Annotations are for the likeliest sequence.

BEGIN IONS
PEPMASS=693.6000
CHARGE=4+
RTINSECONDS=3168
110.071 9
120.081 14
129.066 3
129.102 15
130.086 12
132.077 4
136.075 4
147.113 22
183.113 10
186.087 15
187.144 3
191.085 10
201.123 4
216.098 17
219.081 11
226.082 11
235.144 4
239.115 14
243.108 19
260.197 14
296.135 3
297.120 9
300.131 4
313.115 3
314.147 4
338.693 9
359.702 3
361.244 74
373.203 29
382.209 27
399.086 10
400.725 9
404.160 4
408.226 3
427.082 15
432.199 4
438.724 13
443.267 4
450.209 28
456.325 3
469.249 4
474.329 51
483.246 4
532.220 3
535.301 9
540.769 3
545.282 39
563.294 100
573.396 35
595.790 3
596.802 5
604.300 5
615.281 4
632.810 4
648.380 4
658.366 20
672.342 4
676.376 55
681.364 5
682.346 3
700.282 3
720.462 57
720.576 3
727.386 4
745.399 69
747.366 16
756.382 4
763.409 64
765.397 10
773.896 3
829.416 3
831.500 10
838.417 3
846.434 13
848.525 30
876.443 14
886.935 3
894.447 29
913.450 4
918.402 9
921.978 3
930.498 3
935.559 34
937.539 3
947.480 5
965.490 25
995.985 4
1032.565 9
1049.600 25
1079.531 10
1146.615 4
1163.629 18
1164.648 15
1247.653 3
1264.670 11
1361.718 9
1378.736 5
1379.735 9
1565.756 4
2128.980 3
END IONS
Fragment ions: y1+ +K at 147.113; y2+ +L at 260.197; y3+ +T at 361.244; y4+ +I at 474.329; y5+ +V at 573.396; y6+ +F at 720.462; y7+ +Q at 848.525; y8+ +S at 935.559; y9+ +N at 1049.600; y10+ +N at 1163.629; y12+ +NT at 1378.736; b2+ +HT at 239.115; b3+ +G at 296.135; b5+ +PG at 450.209; b6+ +L at 563.294; b7+ +L at 676.376; b7++ at 338.693; b8+ +S at 763.409; b8++ at 382.209; b9+ +M at 894.447; b10+ +A at 965.490; b10++ at 483.246; b11+ +N at 1079.531; b12++ +Q at 604.300; b13++ +G at 632.810; y1-H2O+ at 129.102; y1-NH3+ at 130.086; y7-NH3+ at 831.500; y9-NH3+ at 1032.565; y10-NH3+ at 1146.615; y11-NH3+ at 1247.653; y12-NH3+ at 1361.718; y12-NH3++ at 681.364; y14-H2O++ at 773.896; y15-NH3++ at 838.417; y18-H2O++ at 995.985; b5-H2O+ at 432.199; b6-H2O+ at 545.282; b7-H2O+ at 658.366; b8-H2O+ at 745.399; b8-H2O++ at 373.203; b9-H2O+ at 876.443; b9-H2O++ at 438.724; b10-H2O+ at 947.480; b12-NH3++ at 595.790; a6+ at 535.301; a7+ at 648.380; internal LS-H2O at 183.113; internal AN at 186.087; internal SM-CO at 191.085; internal LS at 201.123; internal NT at 216.098; internal SM at 219.081; internal NQ at 243.108; internal NQG at 300.131; internal ANQ at 314.147; internal SMAN at 404.160; imm(H) at 110.071; imm(F) at 120.081
Candidate peptides:
  HTGPGLLSMANQGQ[+0.9840]NTNNSQFVITLK (outside chance)
  HTGPGLLSMANQGQN[+0.9840]TNNSQFVITLK (outside chance)
  HTGPGLLSMANQGQNTNNSQFVITLK isolated at M+1 (outside chance)
Protein: E3 SUMO-protein ligase RanBP2 (RANBP2, P49792); Location: 3152-3177

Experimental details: Organism(s): Homo sapiens. Enzyme used for proteolysis: trypsin. Fragmentation by HCD.